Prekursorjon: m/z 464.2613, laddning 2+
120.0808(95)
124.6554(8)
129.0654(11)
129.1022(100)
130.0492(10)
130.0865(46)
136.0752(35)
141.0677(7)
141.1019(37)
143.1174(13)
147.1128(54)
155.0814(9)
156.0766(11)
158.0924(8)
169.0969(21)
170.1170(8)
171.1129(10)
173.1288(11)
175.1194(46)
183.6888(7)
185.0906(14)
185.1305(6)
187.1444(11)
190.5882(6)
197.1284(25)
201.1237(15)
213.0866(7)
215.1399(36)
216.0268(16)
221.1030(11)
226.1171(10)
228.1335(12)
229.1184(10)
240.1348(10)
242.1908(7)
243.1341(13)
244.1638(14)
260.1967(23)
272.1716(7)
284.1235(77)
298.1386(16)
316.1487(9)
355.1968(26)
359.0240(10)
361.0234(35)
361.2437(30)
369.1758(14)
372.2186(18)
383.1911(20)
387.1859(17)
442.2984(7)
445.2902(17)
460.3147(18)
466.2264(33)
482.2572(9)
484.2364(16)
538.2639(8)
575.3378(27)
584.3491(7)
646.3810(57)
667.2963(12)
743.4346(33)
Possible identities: {"[Acetyl]-AAPADVTIK": "99%"}
Modified residues: acetylation on the N-terminus | Theoretical neutral mass: 926.5073 Da | Precursor mass error: +0.8 ppm | Explained intensity: 45% | Bonds covered: 7 of 8
Assigned peaks:
129.1022: y1-H2O
130.0865: y1-NH3
147.1128: y1
185.0906: b2
240.1348: int(APA)
260.1967: y2
284.1235: int(PAD)
298.1386: int(DVT-H2O)
316.1487: int(DVT)
361.2437: y3
372.2186: y7²⁺
383.1911: int(PADV)
387.1859: int(ADVT)
442.2984: y4-H2O
460.3147: y4
484.2364: int(PADVT)
575.3378: y5
646.3810: y6
743.4346: y7

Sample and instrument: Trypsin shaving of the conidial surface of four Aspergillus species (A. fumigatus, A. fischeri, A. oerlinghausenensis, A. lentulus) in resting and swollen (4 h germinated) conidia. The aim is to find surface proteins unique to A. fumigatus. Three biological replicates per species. Sample conditions: material: conidial surface peptides (trypsin shaving); medium: potato dextrose agar. Proteins were proteolysed with trypsin. The instrument was Q Exactive HF.